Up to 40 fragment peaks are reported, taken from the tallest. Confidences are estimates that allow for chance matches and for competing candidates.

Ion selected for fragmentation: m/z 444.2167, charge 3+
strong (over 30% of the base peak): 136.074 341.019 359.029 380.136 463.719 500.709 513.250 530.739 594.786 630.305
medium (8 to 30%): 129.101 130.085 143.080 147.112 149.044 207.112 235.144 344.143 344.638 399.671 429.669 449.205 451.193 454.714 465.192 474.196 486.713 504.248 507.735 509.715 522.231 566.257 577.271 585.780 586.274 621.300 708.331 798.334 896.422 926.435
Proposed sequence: AAYVGGSDLQALK, carrying a calcium ion in place of two protons (+37.947 Da) at an undetermined site (0.40)
Precursor neutral mass: 1329.628 Da
Fragment annotation: y1 = 147.11 | y9 = 926.44 | y9^2 = 463.72 | y10^2 = 513.25 | y11^2 = 594.79 | y12^2 = 630.31 | b2 = 143.08 | y1-17 = 130.09 | y6-17 = 708.33 | y9-18^2 = 454.71 | y10-18^2 = 504.25 | y11-18^2 = 585.78 | y11-17^2 = 586.27 | y12-18^2 = 621.30 | imm. Y = 136.07

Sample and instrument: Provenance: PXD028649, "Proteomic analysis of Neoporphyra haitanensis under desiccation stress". The biological material was derived from Pyropia haitanensis. For digestion, trypsin was used. Instrument used: Orbitrap Fusion Lumos. Fragmentation used: HCD.